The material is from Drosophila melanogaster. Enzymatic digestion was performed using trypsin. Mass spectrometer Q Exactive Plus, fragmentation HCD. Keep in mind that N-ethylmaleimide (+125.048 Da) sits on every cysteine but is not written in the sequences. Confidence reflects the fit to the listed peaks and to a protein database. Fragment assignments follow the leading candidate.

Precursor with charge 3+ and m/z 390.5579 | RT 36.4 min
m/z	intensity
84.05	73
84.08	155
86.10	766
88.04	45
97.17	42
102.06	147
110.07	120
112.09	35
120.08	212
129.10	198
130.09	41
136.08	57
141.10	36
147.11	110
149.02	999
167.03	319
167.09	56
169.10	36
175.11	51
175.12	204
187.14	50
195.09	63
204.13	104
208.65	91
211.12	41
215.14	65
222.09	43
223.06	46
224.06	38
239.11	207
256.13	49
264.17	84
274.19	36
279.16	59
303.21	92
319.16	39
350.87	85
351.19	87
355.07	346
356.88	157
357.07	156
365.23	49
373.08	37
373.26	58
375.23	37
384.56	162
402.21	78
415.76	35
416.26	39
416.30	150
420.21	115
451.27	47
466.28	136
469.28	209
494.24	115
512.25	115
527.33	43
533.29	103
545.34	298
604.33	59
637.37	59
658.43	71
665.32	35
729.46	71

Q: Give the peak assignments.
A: 84.08 (imm. K-NH3), 86.10 (imm. L/I), 129.10 (y1-H2O), 130.09 (y1-NH3), 147.11 (y1), 204.13 (y2), 319.16 (y3), 351.19 (y7(2+)), 384.56 (parent-H2O(3+)), 420.21 (y4), 451.27 (b5-H2O), 469.28 (b5), 533.29 (y5), 604.33 (y6), 637.37 (b7)

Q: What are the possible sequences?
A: KPATAPALTN(deam)GK
ID confidence: 90%